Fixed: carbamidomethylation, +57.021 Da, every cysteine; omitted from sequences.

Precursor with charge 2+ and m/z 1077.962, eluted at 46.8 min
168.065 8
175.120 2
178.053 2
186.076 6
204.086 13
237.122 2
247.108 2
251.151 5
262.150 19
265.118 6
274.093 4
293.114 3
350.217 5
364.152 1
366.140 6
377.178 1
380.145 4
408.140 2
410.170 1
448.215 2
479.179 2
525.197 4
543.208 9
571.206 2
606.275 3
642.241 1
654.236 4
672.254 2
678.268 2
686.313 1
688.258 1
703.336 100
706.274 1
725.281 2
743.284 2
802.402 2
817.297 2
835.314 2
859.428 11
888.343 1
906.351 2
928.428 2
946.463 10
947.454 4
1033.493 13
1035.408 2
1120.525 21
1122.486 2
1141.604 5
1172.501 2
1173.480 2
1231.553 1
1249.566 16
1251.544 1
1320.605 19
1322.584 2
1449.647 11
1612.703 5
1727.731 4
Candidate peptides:
1) YTYN(+0.98)YEAESSSGVPGTADSR - near certain
Chemical formula: C91H131N23O38
Monoisotopic mass: 2153.9025 Da
Share of listed intensity explained: 79%
Cleavages seen: 17 of 19
Taxon: Homo sapiens
Fragment ions:
175.120	y_1
237.122	a_2
247.108	b_2-H2O
262.150	y_2
265.118	b_2
293.114	internal YE
364.152	internal YEA
377.178	y_3
380.145	internal TYN(+0.98)
408.140	internal N(+0.98)YE
410.170	b_3-H2O
448.215	y_4
479.179	internal N(+0.98)YEA
525.197	b_4-H2O
543.208	b_4
571.206	internal YN(+0.98)YE
606.275	y_6
686.313	y_7-NH3
688.258	b_5-H2O
703.336	y_7
706.274	b_5
802.402	y_8
817.297	b_6-H2O
835.314	b_6
859.428	y_9
888.343	b_7-H2O
906.351	b_7
946.463	y_10
1033.493	y_11
1035.408	b_8
1120.525	y_12
1231.553	y_13-H2O
1249.566	y_13
1320.605	y_14
1449.647	y_15
1612.703	y_16
1727.731	y_17

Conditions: This one is from Homo sapiens. Conditions of this sample: material: depleted plasma; time: baseline; treatment: none (pre-treatment); clinical group: axial spondyloarthritis, non-responder. The protease used was trypsin. Mass spectrometer: Q Exactive HF.